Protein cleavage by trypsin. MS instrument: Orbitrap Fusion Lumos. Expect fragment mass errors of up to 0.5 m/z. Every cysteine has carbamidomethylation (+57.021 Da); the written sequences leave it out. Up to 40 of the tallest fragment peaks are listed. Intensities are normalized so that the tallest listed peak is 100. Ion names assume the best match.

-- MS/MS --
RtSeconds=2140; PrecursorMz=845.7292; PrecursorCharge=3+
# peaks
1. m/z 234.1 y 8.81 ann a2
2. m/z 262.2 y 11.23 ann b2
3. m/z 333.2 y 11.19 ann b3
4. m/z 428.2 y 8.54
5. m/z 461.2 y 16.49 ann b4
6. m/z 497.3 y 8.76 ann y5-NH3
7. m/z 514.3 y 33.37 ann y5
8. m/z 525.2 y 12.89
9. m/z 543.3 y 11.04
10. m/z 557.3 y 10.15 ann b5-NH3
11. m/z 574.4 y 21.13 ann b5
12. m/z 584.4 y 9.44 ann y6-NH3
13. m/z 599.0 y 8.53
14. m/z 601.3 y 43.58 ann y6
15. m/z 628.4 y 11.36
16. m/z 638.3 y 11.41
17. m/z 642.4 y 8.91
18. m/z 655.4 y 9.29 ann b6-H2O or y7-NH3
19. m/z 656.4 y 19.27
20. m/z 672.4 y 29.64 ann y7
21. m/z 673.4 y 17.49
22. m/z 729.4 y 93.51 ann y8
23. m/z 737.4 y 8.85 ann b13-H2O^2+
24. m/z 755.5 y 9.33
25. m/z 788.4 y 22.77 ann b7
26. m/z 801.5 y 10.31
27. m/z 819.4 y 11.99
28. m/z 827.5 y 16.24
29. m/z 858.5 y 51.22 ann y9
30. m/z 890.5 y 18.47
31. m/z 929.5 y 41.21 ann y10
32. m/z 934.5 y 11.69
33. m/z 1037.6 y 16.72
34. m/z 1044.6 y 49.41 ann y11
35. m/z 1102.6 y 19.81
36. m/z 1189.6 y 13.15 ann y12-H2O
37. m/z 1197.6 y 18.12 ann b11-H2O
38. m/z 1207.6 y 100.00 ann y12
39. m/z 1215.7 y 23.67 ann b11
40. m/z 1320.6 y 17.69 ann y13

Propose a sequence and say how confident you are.
NFAQLVDPDNTIYDAEGASPNGAR (99%)

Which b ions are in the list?
b2, b3, b4, b5, b7 and b11.

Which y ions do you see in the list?
y5, y6, y7, y8, y9, y10, y11, y12 and y13.